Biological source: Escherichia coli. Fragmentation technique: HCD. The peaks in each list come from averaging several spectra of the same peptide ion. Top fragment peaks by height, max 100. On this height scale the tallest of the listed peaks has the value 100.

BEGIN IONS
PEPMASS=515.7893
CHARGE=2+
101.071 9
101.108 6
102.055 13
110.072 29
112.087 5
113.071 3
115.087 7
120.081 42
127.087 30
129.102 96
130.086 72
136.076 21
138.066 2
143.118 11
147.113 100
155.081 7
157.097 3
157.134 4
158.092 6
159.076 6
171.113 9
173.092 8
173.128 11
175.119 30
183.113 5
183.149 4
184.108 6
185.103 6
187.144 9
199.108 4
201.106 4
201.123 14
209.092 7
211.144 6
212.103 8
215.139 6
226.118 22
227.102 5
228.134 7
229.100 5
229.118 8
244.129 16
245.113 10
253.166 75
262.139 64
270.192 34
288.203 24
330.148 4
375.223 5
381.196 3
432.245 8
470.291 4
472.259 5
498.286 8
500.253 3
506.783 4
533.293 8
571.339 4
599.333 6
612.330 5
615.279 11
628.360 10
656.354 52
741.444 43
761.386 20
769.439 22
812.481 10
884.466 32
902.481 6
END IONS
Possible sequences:
- LRPMTGLDK (99%)
Modifications: none
Molecular formula: C44H79N13O13S
Calculated mass: 1029.5641 Da
Explained intensity: 68%
Protein: RNase adapter protein RapZ (rapZ, P0A894)
Organism: Escherichia coli
Order not shown by the fragments: L1-R2, P3-M4
What each peak is:
- 147.113: y1
- 129.102: y1-H2O
- 253.166: b2-NH3
- 130.086: y1-NH3
- 262.139: y2
- 656.354: b6
- 741.444: a7
- 270.192: b2
- 884.466: b8
- 769.439: b7
- 761.386: y7
- 244.129: y2-H2O
- 201.123: int. LD-CO
- 143.118: int. GL-CO
- 615.279: int. PMTGLD
- 245.113: y2-NH3
- 628.360: a6
- 171.113: int. GL
- 533.293: y5
- 498.286: b4
- 432.245: y4
- 229.118: int. LD
- 599.333: b5
- 101.108: imm. K
- 159.076: int. TG
- 229.100: int. PM
- 112.087: imm. R-NH3
- 375.223: y3
- 201.106: int. PM-CO
- 330.148: int. PMT
- 470.291: a4
- 506.783: precursor-H2O++
- 571.339: a5
- 500.253: int. PMTGL
- 381.196: y7++